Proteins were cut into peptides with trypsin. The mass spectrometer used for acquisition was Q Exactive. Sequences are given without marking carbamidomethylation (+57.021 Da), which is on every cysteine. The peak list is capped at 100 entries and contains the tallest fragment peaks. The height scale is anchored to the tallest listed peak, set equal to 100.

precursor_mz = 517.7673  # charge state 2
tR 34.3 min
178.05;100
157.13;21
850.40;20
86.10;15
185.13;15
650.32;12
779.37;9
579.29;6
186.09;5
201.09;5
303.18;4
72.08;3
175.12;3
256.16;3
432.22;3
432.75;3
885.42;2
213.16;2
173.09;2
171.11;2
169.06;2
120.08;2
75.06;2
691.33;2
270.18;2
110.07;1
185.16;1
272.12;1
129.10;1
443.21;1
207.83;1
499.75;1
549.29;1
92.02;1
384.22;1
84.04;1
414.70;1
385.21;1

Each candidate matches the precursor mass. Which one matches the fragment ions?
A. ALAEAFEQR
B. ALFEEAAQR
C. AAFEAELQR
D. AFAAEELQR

Chosen: A (ALAEAFEQR). b and y ions with a match: 10 for A, 4 for B, 2 for C and 2 for D.

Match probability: 99%
Peaks accounted for: 84.04 is Imm-E-H2O, 86.10 is Imm-L/I, 120.08 is Imm-F, 157.13 is a2, 173.09 is internal AE-CO, 175.12 is y1, 185.13 is b2, 201.09 is internal AE, 256.16 is b3, 272.12 is internal AEA, 303.18 is y2, 385.21 is b4, 432.22 is y3, 579.29 is y4, 650.32 is y5, 779.37 is y6, 850.40 is y7